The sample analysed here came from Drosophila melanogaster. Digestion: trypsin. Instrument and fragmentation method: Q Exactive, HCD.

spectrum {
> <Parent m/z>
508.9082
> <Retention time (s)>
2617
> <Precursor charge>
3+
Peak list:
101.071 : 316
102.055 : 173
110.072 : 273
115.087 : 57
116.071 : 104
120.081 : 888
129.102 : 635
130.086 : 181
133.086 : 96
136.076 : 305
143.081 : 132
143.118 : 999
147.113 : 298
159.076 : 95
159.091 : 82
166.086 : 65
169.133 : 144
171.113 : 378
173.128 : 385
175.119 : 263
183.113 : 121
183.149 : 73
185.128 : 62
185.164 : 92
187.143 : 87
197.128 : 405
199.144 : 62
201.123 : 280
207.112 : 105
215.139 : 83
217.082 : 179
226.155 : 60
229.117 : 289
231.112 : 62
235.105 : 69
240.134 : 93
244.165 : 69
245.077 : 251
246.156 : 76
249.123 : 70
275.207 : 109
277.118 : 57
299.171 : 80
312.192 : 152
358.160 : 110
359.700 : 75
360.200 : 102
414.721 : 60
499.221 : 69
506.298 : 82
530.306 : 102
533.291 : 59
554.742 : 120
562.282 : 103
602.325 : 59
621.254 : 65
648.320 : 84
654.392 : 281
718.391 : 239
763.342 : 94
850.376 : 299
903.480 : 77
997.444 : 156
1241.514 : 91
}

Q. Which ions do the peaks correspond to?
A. 102.055 [immonium E], 120.081 [immonium F], 129.102 [y1-H2O], 130.086 [y1-NH3], 143.118 [a2], 147.113 [y1], 171.113 [b2], 275.207 [y2], 358.160 [int LDE], 499.221 [y8^2], 533.291 [y4], 554.742 [y9-H2O^2], 621.254 [y10^2], 648.320 [y5], 763.342 [y6], 850.376 [y7], 997.444 [y8], 1241.514 [y10]

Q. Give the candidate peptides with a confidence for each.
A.
1) AVLDEFSDDEEKK (confidence 0.99)

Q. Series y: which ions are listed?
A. y1, y2, y4, y5, y6, y7, y8 and y10.

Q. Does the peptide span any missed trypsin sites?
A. After K12; 1 in total.